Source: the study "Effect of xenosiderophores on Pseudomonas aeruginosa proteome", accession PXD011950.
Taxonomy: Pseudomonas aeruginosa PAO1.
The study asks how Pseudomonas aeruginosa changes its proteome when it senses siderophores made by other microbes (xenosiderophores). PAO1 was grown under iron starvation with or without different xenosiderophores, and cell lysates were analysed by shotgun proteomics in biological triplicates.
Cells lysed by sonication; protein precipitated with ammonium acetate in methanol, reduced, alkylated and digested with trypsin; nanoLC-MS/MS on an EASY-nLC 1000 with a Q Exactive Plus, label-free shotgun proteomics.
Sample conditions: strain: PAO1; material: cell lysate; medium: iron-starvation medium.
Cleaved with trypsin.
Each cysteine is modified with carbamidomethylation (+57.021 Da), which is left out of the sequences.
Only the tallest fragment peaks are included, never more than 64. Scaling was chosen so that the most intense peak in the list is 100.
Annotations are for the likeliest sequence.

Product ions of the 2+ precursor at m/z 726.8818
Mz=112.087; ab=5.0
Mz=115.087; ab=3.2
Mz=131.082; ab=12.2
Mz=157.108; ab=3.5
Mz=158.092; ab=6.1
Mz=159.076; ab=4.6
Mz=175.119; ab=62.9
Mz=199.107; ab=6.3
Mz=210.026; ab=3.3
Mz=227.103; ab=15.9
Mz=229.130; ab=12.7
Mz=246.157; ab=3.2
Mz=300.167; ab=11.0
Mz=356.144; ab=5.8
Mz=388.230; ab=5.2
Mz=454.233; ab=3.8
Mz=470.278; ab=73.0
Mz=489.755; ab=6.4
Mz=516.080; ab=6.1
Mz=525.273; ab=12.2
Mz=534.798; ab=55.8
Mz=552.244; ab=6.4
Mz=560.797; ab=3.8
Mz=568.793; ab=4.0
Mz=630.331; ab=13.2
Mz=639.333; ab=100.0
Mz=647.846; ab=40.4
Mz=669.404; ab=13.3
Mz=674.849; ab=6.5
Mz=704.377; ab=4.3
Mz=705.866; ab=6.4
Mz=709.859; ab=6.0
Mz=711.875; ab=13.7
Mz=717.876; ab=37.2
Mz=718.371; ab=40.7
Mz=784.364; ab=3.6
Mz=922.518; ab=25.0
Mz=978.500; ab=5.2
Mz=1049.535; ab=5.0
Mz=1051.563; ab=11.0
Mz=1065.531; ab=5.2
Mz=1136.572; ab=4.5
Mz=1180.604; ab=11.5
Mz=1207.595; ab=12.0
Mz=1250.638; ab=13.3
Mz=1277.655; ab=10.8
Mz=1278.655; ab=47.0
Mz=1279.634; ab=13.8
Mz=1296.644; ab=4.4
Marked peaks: y1 = 175.119, y2 = 246.157, y4 = 388.230, y7 = 669.404, y10^2 = 470.278, y11^2 = 534.798, y13^2 = 647.846, b2 = 159.076, b8 = 784.364, b11 = 1065.531, b12 = 1136.572, b12^2 = 568.793, b13 = 1207.595, b14 = 1278.655, y1-H2O = 157.108, y1-NH3 = 158.092, y2-NH3 = 229.130, y3-NH3 = 300.167, y10-NH3 = 922.518, y11-NH3 = 1051.563, y12-NH3 = 1180.604, y13-NH3 = 1277.655, y13-NH3^2 = 639.333, y14-NH3^2 = 674.849, a2 = 131.082, p-H2O^2 = 717.876, p-NH3^2 = 718.371, int PE-CO = 199.107, int PE = 227.103, int PEE = 356.144, Imm-R-NH3 = 112.087
Putative peptide: SAPEEGRGPALAAAR - 99%
Molecular formula: C60H101N21O21; Theoretical neutral mass: 1451.7481 Da; Matched intensity: 83%; Protein: Pyochelin synthetase PchF (pchF, Q9HWG4); Precursor neutral mass: 1451.749 Da; Order not fixed by the main ion series: S1-A2, P3-E4, G6-G8, P9-L11